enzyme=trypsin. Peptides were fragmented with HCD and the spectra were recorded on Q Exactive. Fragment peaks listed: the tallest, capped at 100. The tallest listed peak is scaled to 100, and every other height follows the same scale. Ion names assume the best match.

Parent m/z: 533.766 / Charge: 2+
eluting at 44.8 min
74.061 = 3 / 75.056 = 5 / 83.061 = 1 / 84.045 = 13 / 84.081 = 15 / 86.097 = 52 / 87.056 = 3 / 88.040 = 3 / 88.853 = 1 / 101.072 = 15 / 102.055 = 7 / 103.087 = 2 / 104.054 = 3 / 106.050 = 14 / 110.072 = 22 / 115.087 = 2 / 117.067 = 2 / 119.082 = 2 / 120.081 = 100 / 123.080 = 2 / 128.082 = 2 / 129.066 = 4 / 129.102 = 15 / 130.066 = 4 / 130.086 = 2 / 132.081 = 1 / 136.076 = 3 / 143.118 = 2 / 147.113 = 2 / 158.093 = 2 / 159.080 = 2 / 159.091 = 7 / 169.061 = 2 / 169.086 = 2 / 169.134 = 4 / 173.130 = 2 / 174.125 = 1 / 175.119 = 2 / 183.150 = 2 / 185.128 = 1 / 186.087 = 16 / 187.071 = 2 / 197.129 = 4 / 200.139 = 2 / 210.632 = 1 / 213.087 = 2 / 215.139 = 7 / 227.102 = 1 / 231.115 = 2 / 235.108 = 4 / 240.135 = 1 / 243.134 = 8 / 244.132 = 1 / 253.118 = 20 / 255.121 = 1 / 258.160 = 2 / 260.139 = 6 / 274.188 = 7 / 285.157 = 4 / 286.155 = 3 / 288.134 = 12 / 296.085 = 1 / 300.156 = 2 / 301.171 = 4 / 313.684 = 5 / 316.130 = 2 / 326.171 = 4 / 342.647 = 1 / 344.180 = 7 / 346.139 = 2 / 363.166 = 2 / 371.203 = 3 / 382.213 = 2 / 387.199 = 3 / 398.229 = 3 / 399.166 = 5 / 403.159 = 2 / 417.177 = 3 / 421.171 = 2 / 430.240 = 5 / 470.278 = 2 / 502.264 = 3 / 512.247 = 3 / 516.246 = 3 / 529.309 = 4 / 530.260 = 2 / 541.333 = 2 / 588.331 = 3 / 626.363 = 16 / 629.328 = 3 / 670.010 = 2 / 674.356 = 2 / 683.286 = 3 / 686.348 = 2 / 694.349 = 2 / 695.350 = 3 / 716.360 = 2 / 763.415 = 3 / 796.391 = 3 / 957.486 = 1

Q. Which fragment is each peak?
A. 74.061 imm. T | 84.045 imm. E-H2O | 86.097 imm. L/I | 88.040 y(1)-H2O | 101.072 imm. Q | 102.055 imm. E | 106.050 y(1) | 120.081 imm. F | 158.093 int(GQ-CO) | 159.091 imm. W | 186.087 int(GQ) | 215.139 a(2) | 235.108 y(2)-H2O | 243.134 b(2) | 253.118 y(2) | 258.160 int(WV-CO) | 260.139 int(TW-CO) | 285.157 int(VGQ) | 286.155 int(WV) | 288.134 int(TW) | 326.171 b(3)-H2O | 344.180 b(3) | 363.166 y(3)-H2O | 387.199 int(TWV) | 399.166 int(ETW-H2O) | 417.177 int(ETW) | 421.171 y(4)-NH3 | 502.264 a(4) | 512.247 b(4)-H2O | 516.246 int(ETWV) | 530.260 b(4) | 629.328 b(5) | 686.348 b(6) | 796.391 b(7)-H2O

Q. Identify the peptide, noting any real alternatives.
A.
1. IETWVGQFS (very high)

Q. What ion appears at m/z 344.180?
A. That peak, m/z 344.180, is b(3): the first 3 residues (IET), charge 1+.

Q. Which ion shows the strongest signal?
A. Peak m/z 120.081 -> imm. F: the immonium ion of phenylalanine.

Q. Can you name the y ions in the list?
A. y1 and y2.

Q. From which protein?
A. Phosphoglucomutase (ANACAC_02851, B0MH89, Anaerostipes caccae), residues 566 to 574.